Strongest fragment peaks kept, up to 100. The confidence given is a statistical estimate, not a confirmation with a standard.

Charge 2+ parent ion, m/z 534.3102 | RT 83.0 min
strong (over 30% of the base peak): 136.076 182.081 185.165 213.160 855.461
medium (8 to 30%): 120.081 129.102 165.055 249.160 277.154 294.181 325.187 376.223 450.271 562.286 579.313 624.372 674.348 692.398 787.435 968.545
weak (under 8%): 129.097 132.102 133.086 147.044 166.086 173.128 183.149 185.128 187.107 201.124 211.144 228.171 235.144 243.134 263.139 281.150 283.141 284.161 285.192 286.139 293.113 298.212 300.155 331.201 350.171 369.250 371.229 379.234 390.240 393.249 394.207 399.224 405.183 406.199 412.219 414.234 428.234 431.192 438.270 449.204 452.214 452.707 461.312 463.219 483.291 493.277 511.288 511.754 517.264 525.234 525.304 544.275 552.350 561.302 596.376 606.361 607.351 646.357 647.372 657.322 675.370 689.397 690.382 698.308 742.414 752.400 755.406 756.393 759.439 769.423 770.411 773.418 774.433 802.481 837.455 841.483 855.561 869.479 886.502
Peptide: VLYLEGVKF
Conf.: 99%
Next best: none
Mods: none | Chemical formula: C53H82N10O13 | Calculated mass: 1066.6063 Da | Precursor error: -0.4 ppm | Protein match: Endoplasmic reticulum transmembrane helix translocase (ATP13A1, Q9HD20) | Residues: 1004-1012 | Measured neutral mass: 1066.606 Da | Order taken from the database: none
Fragment annotation: {"y(1)": 166.086, "y(2)": 294.181, "y(3)": 393.249, "y(4)": 450.271, "y(5)": 579.313, "y(6)": 692.398, "y(7)": 855.461, "y(7)++": 428.234, "y(8)": 968.545, "b(2)": 213.160, "b(3)": 376.223, "b(6)": 675.370, "b(7)": 774.433, "y(2)-NH3": 277.154, "y(5)-H2O": 561.302, "y(5)-NH3": 562.286, "y(7)-H2O": 837.455, "a(2)": 185.165, "a(6)": 647.372, "precursor-H2O++": 525.304, "internal-VK": 228.171, "internal-LE": 243.134, "internal-GVK": 285.192, "internal-EGV": 286.139, "internal-LEG": 300.155, "internal-LYL": 390.240, "internal-LEGV": 399.224, "internal-YLE": 406.199, "internal-EGVK": 414.234, "internal-YLEG": 463.219, "imm(F)": 120.081, "imm(Y)": 136.076}

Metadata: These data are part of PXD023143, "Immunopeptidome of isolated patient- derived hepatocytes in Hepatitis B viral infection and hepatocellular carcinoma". The sample comes from Homo sapiens. Protease treatment was omitted before the peptides were measured. Instrument: Orbitrap Fusion Lumos, HCD.